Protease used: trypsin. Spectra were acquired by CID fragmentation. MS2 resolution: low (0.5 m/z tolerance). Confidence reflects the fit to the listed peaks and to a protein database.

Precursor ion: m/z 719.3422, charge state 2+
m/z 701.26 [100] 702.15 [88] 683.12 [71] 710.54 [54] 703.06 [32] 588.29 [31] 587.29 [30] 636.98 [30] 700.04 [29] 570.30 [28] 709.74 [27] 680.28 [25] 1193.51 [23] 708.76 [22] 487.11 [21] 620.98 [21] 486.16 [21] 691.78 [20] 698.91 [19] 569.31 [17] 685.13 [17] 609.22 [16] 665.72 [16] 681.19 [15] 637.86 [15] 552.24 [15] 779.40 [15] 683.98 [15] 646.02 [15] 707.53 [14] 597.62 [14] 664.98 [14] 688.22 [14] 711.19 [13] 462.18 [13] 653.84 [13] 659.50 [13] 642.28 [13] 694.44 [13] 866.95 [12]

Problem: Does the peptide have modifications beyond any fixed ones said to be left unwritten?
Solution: None.

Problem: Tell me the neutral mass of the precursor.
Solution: 1436.670 Da. Working: subtract the proton mass 1.00728 from the m/z, then multiply by 2.

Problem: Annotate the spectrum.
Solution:
462.18 → y4
609.22 → y5
680.28 → y6
779.40 → y7
1193.51 → y11
653.84 → y12++
588.29 → y11-H2O++
642.28 → b6-NH3
710.54 → parent-H2O++

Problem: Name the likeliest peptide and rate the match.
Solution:
1. MLGNNEVAFESAR: confident, 99%